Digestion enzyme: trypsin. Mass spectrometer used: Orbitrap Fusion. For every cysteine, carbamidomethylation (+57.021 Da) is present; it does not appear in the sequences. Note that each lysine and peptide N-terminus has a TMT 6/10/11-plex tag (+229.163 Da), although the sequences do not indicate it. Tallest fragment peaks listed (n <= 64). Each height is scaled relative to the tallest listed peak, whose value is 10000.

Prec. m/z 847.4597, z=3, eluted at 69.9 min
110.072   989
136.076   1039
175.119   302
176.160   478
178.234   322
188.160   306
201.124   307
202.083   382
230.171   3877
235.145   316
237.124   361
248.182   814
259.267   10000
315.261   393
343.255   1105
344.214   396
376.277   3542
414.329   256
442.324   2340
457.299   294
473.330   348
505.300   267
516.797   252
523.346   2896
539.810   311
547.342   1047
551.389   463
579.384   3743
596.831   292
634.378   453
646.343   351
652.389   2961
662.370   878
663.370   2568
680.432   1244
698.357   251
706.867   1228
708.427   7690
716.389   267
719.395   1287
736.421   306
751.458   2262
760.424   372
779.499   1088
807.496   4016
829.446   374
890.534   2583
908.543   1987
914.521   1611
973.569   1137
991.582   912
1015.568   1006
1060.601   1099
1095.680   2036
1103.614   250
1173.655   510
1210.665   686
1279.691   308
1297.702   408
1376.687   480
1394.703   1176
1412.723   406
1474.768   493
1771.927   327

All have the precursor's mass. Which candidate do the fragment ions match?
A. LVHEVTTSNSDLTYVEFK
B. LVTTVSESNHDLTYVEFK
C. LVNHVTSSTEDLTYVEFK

LVHEVTTSNSDLTYVEFK, candidate A. b and y ions matched in the spectrum: 17 for A, 11 for B and 11 for C.

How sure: confident
Fragment assignments:
| m/z | ion |
|---|---|
| 110.072 | imm(H) |
| 136.076 | imm(Y) |
| 201.124 | internal-VT |
| 202.083 | internal-SN |
| 230.171 | intact tag |
| 315.261 | a1 |
| 343.255 | b1 |
| 376.277 | y1 |
| 414.329 | a2 |
| 442.324 | b2 |
| 505.300 | b7++ |
| 523.346 | y2 |
| 539.810 | b8-H2O++ |
| 551.389 | a3 |
| 579.384 | b3 |
| 596.831 | b9-H2O++ |
| 634.378 | y3-H2O |
| 652.389 | y3 |
| 680.432 | a4 |
| 698.357 | b11-NH3++ |
| 706.867 | b11++ |
| 708.427 | b4 |
| 751.458 | y4 |
| 779.499 | a5 |
| 807.496 | b5 |
| 890.534 | b6-H2O |
| 908.543 | b6 |
| 914.521 | y5 |
| 991.582 | b7-H2O |
| 1015.568 | y6 |
| 1210.665 | b9 |
| 1279.691 | b10-H2O |
| 1297.702 | b10 |
| 1412.723 | b11 |
| 1771.927 | b14-H2O |